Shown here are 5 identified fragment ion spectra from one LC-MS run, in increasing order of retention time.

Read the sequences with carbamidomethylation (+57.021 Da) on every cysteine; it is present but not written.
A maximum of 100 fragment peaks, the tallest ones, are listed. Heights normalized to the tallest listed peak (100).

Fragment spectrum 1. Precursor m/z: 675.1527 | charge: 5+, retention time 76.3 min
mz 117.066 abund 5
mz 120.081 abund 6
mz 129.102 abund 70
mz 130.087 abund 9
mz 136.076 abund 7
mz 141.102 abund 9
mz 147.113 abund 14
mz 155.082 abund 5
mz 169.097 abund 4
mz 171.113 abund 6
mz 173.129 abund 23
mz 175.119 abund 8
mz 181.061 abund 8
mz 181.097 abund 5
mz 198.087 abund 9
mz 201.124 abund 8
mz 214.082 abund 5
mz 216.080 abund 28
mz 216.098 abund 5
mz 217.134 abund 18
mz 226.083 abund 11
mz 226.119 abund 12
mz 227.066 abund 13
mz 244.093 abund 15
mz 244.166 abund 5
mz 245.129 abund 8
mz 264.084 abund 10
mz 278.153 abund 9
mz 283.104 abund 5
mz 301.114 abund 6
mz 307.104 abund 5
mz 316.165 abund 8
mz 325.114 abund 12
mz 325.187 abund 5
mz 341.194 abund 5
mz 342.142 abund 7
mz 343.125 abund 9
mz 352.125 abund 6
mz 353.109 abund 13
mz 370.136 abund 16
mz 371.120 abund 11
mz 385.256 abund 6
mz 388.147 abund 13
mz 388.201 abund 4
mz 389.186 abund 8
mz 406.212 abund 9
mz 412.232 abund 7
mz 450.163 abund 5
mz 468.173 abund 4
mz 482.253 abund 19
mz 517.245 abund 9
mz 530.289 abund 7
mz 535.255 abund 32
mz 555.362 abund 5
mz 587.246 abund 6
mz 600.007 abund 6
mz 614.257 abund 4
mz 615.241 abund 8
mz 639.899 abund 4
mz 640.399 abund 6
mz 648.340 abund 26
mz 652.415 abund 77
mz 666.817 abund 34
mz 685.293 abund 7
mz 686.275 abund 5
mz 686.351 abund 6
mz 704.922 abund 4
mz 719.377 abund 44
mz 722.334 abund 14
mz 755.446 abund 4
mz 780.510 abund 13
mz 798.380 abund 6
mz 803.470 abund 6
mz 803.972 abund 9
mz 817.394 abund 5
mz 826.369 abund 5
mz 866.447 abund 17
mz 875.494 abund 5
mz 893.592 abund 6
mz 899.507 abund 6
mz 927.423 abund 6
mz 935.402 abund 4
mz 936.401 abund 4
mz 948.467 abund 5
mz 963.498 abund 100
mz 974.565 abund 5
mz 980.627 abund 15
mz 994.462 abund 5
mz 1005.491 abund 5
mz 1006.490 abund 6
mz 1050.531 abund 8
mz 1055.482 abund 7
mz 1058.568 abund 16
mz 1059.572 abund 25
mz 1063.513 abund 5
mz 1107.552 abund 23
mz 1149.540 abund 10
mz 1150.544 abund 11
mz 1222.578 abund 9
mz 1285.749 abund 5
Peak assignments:
- 175.119: y1+ +R
- 385.256: y3+ +PI
- 555.362: y5+ +GL
- 652.415: y6+ +P
- 780.510: y7+ +K
- 893.592: y8+ +L
- 980.627: y9+ +S
- 639.899: y13++
- 803.470: y16++ +PTE
- 169.097: b2+ +AP
- 412.232: b4+ +SR
- 994.462: b10+
- 517.245: b11-H2O++
- 141.102: a2+
- 640.399: y13++ isotope
- 803.972: y16++ isotope
Rank 1: APSRPPTGDDGGGGGKEETPTEGGALSLKPGLPIR
Probability correct: 90%
Molecular formula: C143H235N43O51; Theoretical neutral mass: 3370.7117 Da; Mass error: +4.6 ppm; Intensity explained: 16%
Further peaks fit a co-eluting peptide: QDGSPFAIEQMK (2+), giving y1+ 147.113, b2+ 244.093, y2+ 278.153, b3+ 301.114, b4+ 388.147, y3+ 406.212, y4+ 535.255, y5+ 648.340, y6+ 719.377, y7+ 866.447, y8+ 963.498, y9+ 1050.531, y10+ 1107.552, y11+ 1222.578

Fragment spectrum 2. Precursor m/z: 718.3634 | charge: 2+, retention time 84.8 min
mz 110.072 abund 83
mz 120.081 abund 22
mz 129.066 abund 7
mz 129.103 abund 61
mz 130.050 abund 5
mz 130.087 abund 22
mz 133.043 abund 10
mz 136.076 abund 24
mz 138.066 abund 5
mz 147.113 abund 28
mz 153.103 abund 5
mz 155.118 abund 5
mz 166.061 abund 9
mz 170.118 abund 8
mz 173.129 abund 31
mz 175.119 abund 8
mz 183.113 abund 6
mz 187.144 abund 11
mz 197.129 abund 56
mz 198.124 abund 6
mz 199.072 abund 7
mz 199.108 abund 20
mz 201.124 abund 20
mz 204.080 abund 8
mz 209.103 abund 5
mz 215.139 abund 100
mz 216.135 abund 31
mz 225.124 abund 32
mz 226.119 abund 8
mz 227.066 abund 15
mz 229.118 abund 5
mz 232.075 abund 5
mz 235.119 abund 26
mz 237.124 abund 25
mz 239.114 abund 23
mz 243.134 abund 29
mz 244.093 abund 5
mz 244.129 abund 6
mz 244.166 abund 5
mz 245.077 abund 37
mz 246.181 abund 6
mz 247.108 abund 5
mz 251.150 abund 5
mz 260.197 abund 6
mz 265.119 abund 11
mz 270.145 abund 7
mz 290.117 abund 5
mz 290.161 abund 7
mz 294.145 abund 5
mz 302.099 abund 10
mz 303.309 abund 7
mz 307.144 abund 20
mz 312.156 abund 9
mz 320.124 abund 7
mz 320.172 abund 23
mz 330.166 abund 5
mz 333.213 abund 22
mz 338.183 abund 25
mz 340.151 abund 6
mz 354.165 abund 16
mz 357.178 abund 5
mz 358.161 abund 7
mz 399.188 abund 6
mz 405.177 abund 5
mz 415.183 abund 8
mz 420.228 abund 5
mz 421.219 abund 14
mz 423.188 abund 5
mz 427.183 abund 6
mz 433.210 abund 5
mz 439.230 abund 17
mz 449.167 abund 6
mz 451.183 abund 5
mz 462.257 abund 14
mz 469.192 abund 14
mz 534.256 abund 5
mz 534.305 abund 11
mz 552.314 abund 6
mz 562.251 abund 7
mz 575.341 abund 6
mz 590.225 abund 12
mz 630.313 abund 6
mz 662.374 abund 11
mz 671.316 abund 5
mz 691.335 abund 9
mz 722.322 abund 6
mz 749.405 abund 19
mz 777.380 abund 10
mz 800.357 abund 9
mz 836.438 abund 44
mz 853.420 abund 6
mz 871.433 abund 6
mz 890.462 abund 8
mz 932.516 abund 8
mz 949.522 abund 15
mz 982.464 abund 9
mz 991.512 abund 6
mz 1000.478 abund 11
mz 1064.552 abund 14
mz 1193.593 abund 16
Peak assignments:
- 147.113: y1+ +K
- 246.181: y2+ +V
- 333.213: y3+ +S
- 462.257: y4+ +E
- 575.341: y5+ +L
- 662.374: y6+ +S
- 749.405: y7+ +S
- 836.438: y8+ +S
- 949.522: y9+ +L
- 1064.552: y10+ +D
- 1193.593: y11+ +E
- 243.134: b2+ +EL
- 129.103: y1-H2O+
- 130.087: y1-NH3+
- 225.124: b2-H2O+
- 354.165: b3-H2O+
- 469.192: b4-H2O+
- 215.139: a2+
- 312.156: internal-SLE-H2O
- 330.166: internal-SLE
- 340.151: internal-LED-H2O
- 358.161: internal-LED
Rank 1: ELEDLSSSLESVK
Probability correct: 99%
Molecular formula: C60H102N14O26; Theoretical neutral mass: 1434.7090 Da; Mass error: +2.3 ppm; Intensity explained: 35%

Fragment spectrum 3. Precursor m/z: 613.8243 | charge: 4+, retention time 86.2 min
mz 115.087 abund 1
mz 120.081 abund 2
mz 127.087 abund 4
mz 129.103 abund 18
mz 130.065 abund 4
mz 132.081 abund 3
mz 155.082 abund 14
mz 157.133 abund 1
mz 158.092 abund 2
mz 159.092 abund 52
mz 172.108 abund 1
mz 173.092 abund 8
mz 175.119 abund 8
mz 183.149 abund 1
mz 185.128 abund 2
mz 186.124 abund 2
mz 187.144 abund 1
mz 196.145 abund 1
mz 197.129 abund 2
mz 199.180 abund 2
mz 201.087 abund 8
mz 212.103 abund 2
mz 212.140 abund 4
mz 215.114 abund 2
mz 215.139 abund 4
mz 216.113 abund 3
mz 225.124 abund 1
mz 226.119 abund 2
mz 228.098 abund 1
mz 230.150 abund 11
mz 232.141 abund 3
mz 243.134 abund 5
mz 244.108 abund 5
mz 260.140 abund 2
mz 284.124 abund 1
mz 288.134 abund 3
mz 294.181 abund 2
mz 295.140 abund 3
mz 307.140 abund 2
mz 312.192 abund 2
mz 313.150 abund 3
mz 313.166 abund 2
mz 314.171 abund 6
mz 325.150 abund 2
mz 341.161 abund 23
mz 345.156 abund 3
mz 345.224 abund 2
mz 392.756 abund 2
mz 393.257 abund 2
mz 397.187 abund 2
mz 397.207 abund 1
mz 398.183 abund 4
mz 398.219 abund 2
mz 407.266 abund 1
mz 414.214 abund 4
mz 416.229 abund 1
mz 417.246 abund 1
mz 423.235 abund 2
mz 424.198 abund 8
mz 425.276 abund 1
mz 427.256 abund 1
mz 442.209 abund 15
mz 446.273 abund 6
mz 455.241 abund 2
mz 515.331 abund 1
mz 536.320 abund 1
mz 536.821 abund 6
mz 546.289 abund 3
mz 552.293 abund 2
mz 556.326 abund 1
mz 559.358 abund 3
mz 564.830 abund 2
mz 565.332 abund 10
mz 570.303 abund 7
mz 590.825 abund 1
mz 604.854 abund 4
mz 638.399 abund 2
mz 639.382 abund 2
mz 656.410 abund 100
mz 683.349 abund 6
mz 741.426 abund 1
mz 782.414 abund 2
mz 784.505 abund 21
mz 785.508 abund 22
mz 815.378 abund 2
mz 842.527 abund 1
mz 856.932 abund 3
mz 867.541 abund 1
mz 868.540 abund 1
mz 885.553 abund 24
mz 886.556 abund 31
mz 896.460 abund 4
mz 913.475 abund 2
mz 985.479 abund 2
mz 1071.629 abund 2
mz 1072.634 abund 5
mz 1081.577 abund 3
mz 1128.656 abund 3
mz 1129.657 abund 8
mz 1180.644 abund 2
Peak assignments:
- 175.119: y1+ +R
- 417.246: y3+ +LE
- 546.289: y4+ +E
- 683.349: y5+ +H
- 782.414: y6+ +V
- 896.460: y7+ +N
- 1081.577: y9+ +GK
- 1180.644: y10+ +V
- 590.825: y10++
- 856.932: y15++
- 913.475: y16++ +L
- 201.087: b2+ +AE
- 314.171: b3+ +L
- 158.092: y1-NH3+
- 570.303: b11-H2O++
- 173.092: a2+
Rank 1: AELEALLSSKDDVGKNVHELER
Probability correct: 90%
Molecular formula: C104H174N30O38; Theoretical neutral mass: 2451.2605 Da; Mass error: +3.1 ppm; Intensity explained: 11%

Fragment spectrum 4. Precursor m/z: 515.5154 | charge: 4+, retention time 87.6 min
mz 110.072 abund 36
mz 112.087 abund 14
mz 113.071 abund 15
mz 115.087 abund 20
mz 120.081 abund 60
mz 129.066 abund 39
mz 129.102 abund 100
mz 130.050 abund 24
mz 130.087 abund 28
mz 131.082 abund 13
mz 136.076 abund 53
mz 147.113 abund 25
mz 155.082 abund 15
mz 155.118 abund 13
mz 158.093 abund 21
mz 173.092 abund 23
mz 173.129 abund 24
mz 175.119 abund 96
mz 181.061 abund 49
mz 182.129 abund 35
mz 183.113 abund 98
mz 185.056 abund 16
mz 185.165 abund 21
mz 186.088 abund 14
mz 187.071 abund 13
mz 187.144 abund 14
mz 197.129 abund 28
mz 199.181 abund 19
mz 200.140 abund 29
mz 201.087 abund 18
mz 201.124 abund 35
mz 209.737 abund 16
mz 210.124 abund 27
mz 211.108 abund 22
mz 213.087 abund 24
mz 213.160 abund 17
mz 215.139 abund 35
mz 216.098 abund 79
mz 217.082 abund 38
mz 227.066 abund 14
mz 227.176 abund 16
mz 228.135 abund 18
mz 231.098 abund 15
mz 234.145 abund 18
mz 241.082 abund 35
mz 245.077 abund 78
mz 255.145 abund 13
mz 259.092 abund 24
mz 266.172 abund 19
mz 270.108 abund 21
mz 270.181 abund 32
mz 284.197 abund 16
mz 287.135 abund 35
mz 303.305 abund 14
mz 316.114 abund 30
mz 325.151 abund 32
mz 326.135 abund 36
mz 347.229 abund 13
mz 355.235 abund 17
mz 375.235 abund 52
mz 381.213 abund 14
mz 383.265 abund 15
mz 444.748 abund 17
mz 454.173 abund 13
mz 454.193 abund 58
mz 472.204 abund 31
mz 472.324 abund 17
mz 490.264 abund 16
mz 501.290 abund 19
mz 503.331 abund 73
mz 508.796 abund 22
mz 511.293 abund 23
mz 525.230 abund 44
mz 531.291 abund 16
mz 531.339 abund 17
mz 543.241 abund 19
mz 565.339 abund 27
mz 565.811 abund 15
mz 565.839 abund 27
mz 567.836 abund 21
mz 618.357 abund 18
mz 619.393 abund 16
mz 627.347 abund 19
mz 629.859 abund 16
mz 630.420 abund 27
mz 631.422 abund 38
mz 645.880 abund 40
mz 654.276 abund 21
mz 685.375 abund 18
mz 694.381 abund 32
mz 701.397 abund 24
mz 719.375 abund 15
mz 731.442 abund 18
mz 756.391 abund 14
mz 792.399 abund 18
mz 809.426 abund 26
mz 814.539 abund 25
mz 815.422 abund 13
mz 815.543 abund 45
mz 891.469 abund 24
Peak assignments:
- 147.113: y1+ +K
- 503.331: y4+ +SLR
- 618.357: y5+ +D
- 731.442: y6+ +L
- 508.796: y8++ +ER
- 565.339: y9++ +I
- 629.859: y10++ +E
- 694.381: y11++ +E
- 228.135: b2+ +QV
- 472.204: b4+ +DE
- 543.241: b5+ +A
- 129.102: y1-H2O+
- 130.087: y1-NH3+
- 685.375: y11-H2O++
- 210.124: b2-H2O+
- 211.108: b2-NH3+
- 325.151: b3-H2O+
- 326.135: b3-NH3+
- 454.193: b4-H2O+
- 525.230: b5-H2O+
- 654.276: b6-H2O+
- 200.140: a2+
- 316.114: internal-DEA
- 112.087: immonium R-NH3
- 565.839: y9++ isotope
Rank 1: QVDEAEEEIERLDSLRK
Probability correct: 99%
Molecular formula: C85H143N25O34; Theoretical neutral mass: 2058.0229 Da; Mass error: +4.6 ppm; Intensity explained: 28%
Further peaks fit a co-eluting peptide: SQALGILLSK (2+), giving b2+ 216.098, y2+ 234.145, b3+ 287.135, y3+ 347.229, y6+ 630.420, y8+ 814.539

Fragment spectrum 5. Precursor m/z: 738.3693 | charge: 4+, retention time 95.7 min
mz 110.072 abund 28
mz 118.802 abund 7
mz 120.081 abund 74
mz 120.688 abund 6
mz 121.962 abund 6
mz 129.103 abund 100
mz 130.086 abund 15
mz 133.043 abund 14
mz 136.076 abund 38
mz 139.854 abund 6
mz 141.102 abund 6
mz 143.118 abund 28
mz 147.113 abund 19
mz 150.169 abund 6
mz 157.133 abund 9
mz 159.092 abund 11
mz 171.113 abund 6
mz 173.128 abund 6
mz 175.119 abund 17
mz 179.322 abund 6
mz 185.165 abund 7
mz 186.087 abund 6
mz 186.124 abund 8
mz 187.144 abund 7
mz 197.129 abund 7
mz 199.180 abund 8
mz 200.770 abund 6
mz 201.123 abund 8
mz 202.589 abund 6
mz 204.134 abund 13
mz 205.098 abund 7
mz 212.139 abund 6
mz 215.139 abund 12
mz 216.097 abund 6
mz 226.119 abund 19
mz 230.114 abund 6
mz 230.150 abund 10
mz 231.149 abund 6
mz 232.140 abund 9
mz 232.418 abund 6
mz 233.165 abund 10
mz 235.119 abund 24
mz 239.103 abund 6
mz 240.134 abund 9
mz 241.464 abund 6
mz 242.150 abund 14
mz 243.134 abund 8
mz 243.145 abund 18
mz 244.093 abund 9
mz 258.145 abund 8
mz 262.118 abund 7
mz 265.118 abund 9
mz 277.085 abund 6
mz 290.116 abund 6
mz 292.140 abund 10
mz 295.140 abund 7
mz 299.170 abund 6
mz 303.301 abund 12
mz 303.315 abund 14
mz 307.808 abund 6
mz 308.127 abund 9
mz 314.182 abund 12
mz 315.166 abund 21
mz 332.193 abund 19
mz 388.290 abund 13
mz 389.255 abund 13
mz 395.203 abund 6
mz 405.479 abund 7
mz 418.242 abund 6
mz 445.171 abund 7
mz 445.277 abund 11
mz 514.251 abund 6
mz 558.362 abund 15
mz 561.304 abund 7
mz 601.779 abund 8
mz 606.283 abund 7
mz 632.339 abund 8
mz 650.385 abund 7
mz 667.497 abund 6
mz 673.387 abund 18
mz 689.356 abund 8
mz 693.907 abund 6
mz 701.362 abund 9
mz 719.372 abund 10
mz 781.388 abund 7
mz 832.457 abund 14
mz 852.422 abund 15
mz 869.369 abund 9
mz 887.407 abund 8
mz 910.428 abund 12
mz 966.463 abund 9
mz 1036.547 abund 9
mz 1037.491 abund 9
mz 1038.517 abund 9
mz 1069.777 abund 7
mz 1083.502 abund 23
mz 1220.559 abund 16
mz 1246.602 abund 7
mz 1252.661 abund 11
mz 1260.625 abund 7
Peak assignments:
- 147.113: y1+ +K
- 204.134: y2+ +G
- 332.193: y3+ +Q
- 445.277: y4+ +I
- 558.362: y5+ +L
- 673.387: y6+ +D
- 389.255: b3+ +KFI
- 632.339: b5+ +QD
- 719.372: b6+ +S
- 832.457: b7+ +I
- 1036.547: b9+ +FG
- 129.103: y1-H2O+
- 130.086: y1-NH3+
- 314.182: y3-H2O+
- 315.166: y3-NH3+
- 186.124: b3-H2O++
- 701.362: b6-H2O+
- 299.170: internal-IQG
- 110.072: immonium H
- 120.081: immonium F
- 133.043: immonium C(cam)
Rank 1: KFIQDSIFGLCPHM[Oxidation]TEDNKDLIQGK
Probability correct: 99%
Molecular formula: C129H204N34O41S2; Theoretical neutral mass: 2949.4365 Da; Mass error: +3.9 ppm; Intensity explained: 37%

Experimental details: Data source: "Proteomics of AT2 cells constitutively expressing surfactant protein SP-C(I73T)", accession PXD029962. Organism(s): Mus musculus. Recorded for this sample: strain: C57BL/6J; material: isolated lung alveolar type 2 cells; genotype: Sftpc I73T knock-in (I73T/CreERT). Digested with trypsin. MS/MS on Q Exactive HF, fragmentation by HCD.